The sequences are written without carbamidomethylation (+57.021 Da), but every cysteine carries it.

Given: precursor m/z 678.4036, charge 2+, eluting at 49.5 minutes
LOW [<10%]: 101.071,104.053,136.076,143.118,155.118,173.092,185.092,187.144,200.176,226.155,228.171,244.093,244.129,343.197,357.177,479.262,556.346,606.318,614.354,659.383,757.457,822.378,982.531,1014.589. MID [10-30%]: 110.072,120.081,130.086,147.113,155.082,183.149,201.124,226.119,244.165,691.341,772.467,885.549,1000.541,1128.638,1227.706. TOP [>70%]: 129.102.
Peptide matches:
1. KVNEILNRLEK, firm
Chemical formula: C59H106N18O18; Monoisotopic mass: 1354.7932 Da; Share of listed intensity explained: 52%; Backbone bonds with an ion: 7 of 10; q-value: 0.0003; From protein: Coiled-coil domain-containing protein 25 (Ccdc25, Q78PG9); Residues: 125-135; Species: Mus musculus; Neutral mass: 1354.793 Da
Ion assignments: 147.113 -> y1, 659.383 -> y5, 772.467 -> y6, 885.549 -> y7, 1014.589 -> y8, 1128.638 -> y9, 1227.706 -> y10, 614.354 -> y10++, 228.171 -> b2, 129.102 -> y1-H2O, 130.086 -> y1-NH3, 200.176 -> a2, 357.177 -> int. NEI

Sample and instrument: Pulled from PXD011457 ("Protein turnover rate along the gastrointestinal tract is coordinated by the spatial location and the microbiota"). The biological source of the sample is Mus musculus. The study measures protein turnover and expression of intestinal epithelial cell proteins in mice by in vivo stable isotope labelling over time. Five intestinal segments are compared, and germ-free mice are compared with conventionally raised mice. Recorded for this sample: fraction: SAX fraction pH 11. Protease: trypsin. MS/MS fragmentation: HCD.